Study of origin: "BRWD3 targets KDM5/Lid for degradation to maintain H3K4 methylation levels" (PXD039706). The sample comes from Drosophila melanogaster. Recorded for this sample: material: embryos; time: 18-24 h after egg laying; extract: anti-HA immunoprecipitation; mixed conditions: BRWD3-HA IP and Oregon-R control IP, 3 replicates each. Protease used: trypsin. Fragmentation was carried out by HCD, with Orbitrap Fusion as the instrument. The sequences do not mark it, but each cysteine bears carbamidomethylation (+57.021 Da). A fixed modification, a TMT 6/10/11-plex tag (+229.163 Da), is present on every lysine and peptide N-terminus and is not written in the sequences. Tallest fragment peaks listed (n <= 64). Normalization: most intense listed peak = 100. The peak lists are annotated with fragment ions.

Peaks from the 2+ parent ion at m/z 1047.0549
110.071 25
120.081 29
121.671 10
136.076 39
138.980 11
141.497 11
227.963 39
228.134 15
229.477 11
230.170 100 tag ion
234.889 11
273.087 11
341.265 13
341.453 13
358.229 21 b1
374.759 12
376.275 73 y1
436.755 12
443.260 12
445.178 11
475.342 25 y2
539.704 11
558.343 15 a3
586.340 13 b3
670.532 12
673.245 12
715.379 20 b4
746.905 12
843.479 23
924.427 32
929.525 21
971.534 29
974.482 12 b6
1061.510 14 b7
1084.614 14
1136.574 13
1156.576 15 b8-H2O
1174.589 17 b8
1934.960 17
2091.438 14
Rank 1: QLDEMQSIWEEVK
Confidence: confident, 99%
Runners-up: none close
Modifications: only the fixed ones
Elemental formula: C87[13C]8H151N19[15N]2O29S
Calculated monoisotopic mass: 2092.0916 Da
Precursor mass error: +1.7 ppm
Share of listed intensity explained: 39%
Cleavages seen: 8 of 12
From protein: Short stop, isoform H (shot, A1Z9J3)
Residues: 8048-8060
Observed mass: 2092.095 Da